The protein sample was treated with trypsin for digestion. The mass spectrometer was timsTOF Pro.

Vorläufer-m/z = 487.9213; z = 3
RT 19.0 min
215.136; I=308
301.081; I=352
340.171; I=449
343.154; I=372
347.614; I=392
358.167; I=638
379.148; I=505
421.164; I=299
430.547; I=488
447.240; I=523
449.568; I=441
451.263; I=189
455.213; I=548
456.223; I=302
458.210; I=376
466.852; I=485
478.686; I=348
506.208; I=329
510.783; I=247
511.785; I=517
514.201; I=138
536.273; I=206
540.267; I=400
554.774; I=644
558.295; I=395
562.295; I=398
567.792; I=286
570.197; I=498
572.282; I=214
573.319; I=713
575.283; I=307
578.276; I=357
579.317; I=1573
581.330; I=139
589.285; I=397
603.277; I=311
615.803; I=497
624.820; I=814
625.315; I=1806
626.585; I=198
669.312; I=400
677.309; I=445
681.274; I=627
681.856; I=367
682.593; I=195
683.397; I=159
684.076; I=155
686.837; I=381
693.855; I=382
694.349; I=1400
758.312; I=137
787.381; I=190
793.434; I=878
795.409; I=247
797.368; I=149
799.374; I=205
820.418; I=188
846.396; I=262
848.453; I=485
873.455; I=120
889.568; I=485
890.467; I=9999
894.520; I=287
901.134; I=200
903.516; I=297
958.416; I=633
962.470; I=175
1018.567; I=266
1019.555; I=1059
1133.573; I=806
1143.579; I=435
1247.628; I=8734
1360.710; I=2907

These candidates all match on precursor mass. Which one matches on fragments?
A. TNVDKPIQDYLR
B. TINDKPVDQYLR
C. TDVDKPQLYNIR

B, sequence TINDKPVDQYLR. b and y ions matched to peaks: 4 for A, 10 for B and 2 for C.

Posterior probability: 99%
Fragment assignments: y7 = 890.467; y10 = 1247.628; y11 = 1360.710; y4 = 579.317; y5 = 694.349; y6 = 793.434; y9 = 1133.573; internal NDK = 358.167; y10-NH3++ = 615.803; y5-NH3 = 677.309; y4-NH3 = 562.295; y9-H2O++ = 558.295; internal PVDQY = 603.277; b2 = 215.136; y8 = 1018.567; y3 = 451.263; y7-NH3 = 873.455